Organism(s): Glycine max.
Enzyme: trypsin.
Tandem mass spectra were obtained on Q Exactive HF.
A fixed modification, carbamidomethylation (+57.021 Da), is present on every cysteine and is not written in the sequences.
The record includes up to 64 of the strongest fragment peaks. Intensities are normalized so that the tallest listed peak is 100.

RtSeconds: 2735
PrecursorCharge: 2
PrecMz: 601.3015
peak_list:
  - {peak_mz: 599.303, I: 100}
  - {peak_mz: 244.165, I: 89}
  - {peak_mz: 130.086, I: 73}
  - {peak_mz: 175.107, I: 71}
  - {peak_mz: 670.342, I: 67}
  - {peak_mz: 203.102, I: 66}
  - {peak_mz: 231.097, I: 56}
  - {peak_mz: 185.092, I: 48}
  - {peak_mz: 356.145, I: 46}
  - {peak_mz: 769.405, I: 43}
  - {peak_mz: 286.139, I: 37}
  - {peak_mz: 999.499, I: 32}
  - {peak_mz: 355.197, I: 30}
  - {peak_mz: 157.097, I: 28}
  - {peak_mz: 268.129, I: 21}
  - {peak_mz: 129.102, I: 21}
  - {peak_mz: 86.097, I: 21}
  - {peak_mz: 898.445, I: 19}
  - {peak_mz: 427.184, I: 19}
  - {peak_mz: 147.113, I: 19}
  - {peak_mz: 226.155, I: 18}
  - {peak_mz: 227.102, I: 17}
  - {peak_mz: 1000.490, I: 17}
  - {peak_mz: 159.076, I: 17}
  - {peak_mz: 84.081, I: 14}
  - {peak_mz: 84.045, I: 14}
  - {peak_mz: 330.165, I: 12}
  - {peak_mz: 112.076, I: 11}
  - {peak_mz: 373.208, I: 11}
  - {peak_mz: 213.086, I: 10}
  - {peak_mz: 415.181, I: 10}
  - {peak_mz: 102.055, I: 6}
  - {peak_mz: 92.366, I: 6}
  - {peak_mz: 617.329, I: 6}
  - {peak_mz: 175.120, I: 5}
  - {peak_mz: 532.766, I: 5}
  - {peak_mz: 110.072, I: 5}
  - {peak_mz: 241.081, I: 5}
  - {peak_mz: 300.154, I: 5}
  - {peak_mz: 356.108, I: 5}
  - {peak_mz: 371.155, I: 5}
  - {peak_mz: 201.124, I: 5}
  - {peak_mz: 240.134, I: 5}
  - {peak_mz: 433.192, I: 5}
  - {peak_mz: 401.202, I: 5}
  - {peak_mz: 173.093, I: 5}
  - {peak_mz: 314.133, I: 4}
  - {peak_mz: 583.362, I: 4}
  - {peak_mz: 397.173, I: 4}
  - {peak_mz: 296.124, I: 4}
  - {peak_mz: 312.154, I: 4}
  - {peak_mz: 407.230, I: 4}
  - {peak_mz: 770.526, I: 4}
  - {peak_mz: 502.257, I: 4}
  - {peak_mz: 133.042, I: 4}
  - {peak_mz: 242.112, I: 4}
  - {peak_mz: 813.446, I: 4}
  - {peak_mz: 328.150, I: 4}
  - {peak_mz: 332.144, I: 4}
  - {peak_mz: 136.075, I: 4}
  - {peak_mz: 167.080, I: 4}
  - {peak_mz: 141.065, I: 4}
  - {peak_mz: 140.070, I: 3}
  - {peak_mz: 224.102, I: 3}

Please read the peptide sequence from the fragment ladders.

Precursor (2+) at m/z 601.3015: neutral mass 1200.588 Da.

y series (read from the C-terminus; start 19.018, water plus a proton):
y1 147.113: +128.095 = K
y2 244.165: +97.052 = P
y3 373.208: +129.043 = E
y5 599.303: +226.095 = a gap, perhaps E + P
y6 670.342: +71.039 = A
y7 769.405: +99.063 = V
y8 898.445: +129.040 = E
y9 999.499: +101.054 = T
Intact peptide (MH+) less the final y ion: 202.10 = a gap, perhaps A + M, or T + T

b fragments, read from the N-terminus, starting with one proton (1.007):
b2 203.102: +202.095 = a gap, perhaps A + M, or T + T
b4 433.192: +230.090 = a gap, perhaps E + T, or M + V

These steps get as far as [202.095]TEVA[226.095]EPK, leaving the gaps open.

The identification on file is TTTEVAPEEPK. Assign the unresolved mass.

202.095: TT, 202.095 by calculation
226.095: PE, 226.095 by calculation
Calculated mass 1200.587 Da; observed 1200.588 Da.

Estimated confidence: very strong
Ion assignments: 84.045 = E-H2O immonium, 84.081 = K-NH3 immonium, 102.055 = E immonium, 129.102 = y1-H2O+, 130.086 = y1-NH3+, 147.113 = y1+, 175.107 = a2+, 185.092 = b2-H2O+, 203.102 = b2+, 213.086 = TE-H2O internal, 226.155 = y2-H2O+, 227.102 = PE internal, 231.097 = TE internal, 244.165 = y2+, 286.139 = b3-H2O+, 300.154 = y5++, 312.154 = TEV-H2O internal, 314.133 = TTE-H2O internal, 330.165 = TEV internal, 332.144 = TTE internal, 355.197 = y3-H2O+, 356.145 = PEE internal, 373.208 = y3+, 401.202 = TEVA internal, 415.181 = b4-H2O+, 427.184 = APEE internal, 433.192 = b4+, 599.303 = y5+, 670.342 = y6+, 769.405 = y7+, 898.445 = y8+, 999.499 = y9+